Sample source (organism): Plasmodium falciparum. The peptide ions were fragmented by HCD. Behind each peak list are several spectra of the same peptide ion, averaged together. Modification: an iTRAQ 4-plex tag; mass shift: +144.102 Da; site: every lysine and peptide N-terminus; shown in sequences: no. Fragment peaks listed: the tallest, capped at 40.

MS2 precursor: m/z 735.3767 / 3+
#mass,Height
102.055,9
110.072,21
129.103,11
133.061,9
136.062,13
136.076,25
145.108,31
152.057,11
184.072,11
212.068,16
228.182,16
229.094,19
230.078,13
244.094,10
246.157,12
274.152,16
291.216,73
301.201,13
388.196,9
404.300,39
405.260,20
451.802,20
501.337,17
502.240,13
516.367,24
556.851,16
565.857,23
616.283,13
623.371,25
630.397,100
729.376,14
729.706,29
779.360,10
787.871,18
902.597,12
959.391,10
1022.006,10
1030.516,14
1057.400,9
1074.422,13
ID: ENNNNNDDEVKPELK [firm]
PTMs: only the fixed ones
Chemical formula: C83[13C]9H150N25[15N]3O34
Monoisotopic mass: 2203.1082 Da
Peak identities:
mz,ion
630.397,y4
291.216,y1
404.300,y2
145.108,tag ion
729.706,parent-NH3(3+)
623.371,y8(2+)
565.857,y7(2+)
451.802,y5(2+)
229.094,int NN
787.871,b11(2+)
501.337,y6(2+)
274.152,b1
556.851,y7-H2O(2+)
729.376,parent-H2O(3+)
502.240,b3
616.283,b4
1074.422,b8
230.078,int ND
902.597,y5
246.157,a1
779.360,b11-NH3(2+)
959.391,b7
388.196,b2
102.055,immonium E
1057.400,b8-NH3